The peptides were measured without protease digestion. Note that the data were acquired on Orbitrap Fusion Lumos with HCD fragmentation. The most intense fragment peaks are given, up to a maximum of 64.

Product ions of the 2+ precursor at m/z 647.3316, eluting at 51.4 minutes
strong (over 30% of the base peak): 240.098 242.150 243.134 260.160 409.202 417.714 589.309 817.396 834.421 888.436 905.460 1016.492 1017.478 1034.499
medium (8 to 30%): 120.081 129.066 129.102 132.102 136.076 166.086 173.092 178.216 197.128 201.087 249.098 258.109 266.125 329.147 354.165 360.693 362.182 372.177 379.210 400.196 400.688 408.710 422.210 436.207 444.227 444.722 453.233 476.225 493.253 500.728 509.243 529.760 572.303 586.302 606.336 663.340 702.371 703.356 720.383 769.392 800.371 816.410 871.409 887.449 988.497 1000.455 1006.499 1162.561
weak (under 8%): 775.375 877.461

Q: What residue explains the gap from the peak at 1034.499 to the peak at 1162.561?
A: The two peaks differ by 128.062; this matches glutamine (Q), residue mass 128.059.

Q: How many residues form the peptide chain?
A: 11 residues in total.

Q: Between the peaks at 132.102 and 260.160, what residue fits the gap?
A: The residue mass of glutamine (Q) is 128.059, which matches the gap of 128.058.

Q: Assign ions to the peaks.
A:
  132.10 y(1) +L
  260.16 y(2) +Q
  266.13 b(2) +QH
  379.21 b(3) +L
  493.25 b(4) +N
  606.34 b(5) +L
  720.38 b(6) +N
  360.69 b(6)^2
  834.42 b(7) +N
  417.71 b(7)^2
  905.46 b(8) +A
  453.23 b(8)^2
  1034.50 b(9) +E
  1162.56 b(10) +Q
  242.15 y(2)-H2O
  243.13 y(2)-NH3
  372.18 y(3)-NH3
  249.10 b(2)-NH3
  362.18 b(3)-NH3
  476.23 b(4)-NH3
  589.31 b(5)-NH3
  702.37 b(6)-H2O
  703.36 b(6)-NH3
  816.41 b(7)-H2O
  817.40 b(7)-NH3
  408.71 b(7)-H2O^2
  409.20 b(7)-NH3^2
  887.45 b(8)-H2O
  888.44 b(8)-NH3
  444.23 b(8)-H2O^2
  444.72 b(8)-NH3^2
  1016.49 b(9)-H2O
  1017.48 b(9)-NH3
  509.24 b(9)-NH3^2
  877.46 a(8)
  173.09 AE-CO internal
  201.09 AE internal
  240.10 EQ-H2O internal
  258.11 EQ internal
  329.15 AEQ internal

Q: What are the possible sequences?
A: QHLNLNNAEQL, probability 0.99

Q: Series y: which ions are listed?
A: y1 and y2.

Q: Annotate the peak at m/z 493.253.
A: The ion b(4) accounts for m/z 493.253: the first 4 residues (QHLN), charge 1+.

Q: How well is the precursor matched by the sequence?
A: Calculated m/z 647.3309 implies an error of +1.0 ppm.